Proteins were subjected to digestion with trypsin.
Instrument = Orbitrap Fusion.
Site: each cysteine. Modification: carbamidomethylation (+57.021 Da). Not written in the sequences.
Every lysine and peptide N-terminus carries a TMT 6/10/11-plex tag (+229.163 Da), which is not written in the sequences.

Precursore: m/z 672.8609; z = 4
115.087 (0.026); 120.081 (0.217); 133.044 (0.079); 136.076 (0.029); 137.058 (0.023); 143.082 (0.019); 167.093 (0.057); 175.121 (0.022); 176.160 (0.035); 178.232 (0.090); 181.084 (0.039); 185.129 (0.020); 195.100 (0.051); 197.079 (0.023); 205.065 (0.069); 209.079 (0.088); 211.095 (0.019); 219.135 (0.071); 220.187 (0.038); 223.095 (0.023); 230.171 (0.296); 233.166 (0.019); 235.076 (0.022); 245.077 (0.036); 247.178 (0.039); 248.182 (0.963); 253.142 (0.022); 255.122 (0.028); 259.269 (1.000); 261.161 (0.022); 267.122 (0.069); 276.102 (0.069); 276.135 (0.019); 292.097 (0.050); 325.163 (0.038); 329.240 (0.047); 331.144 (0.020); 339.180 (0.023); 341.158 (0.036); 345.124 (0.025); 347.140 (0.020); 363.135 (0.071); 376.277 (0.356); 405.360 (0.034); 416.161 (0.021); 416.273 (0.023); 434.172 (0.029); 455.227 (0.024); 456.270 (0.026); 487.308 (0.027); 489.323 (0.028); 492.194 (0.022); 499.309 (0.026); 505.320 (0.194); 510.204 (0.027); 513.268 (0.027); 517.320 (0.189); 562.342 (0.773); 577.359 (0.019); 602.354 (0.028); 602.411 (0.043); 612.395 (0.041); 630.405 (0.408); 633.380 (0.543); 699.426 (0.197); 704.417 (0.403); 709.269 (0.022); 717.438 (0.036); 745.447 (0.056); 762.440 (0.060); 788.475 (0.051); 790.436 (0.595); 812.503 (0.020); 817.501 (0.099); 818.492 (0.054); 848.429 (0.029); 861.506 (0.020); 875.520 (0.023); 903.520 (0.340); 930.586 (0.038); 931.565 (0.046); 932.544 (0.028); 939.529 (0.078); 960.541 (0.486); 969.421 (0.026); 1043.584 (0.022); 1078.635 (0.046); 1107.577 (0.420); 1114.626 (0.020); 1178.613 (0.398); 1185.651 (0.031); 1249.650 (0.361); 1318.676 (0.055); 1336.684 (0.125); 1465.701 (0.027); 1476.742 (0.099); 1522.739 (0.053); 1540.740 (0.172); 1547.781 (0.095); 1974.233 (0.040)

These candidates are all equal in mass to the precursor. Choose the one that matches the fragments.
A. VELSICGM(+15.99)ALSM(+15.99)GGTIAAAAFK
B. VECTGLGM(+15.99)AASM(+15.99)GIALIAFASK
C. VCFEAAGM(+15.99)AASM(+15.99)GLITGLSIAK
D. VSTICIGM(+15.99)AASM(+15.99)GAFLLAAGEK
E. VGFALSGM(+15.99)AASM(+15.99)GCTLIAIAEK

D, which is VSTICIGM(+15.99)AASM(+15.99)GAFLLAAGEK.

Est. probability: 0.99
Peaks accounted for: y1 at 376.28, y2 at 505.32, y3 at 562.34, y4 at 633.38, y5 at 704.42, y6 at 817.50, y7 at 930.59, b1 at 329.24, b2 at 416.27, b3 at 517.32, b4 at 630.41, b5 at 790.44, b6 at 903.52, b7 at 960.54, b8 at 1107.58, b9 at 1178.61, b10 at 1249.65, b11 at 1336.68, b13 at 1540.74, y2-H2O at 487.31, b3-H2O at 499.31, b4-H2O at 612.40, b8-CH4SO at 1043.58, b10-CH4SO at 1185.65, b11-H2O at 1318.68, b12-H2O at 1465.70, b13-CH4SO at 1476.74, b13-H2O at 1522.74, b14-CH4SO at 1547.78, a3 at 489.32, a4 at 602.41, a5 at 762.44, a6 at 875.52, a7 at 932.54, internal-AA-CO at 115.09, internal-AA at 143.08, internal-LA at 185.13, internal-GM(+15.99) at 205.07, internal-FL-CO at 233.17, internal-SM(+15.99) at 235.08, internal-FL at 261.16, internal-GM(+15.99)A at 276.10, internal-GAF at 276.14, internal-SM(+15.99)G at 292.10, internal-CIG at 331.14, internal-GM(+15.99)AA at 347.14, internal-ASM(+15.99)G at 363.14, immonium F at 120.08, immonium C(cam) at 133.04, cleaved tag at 230.17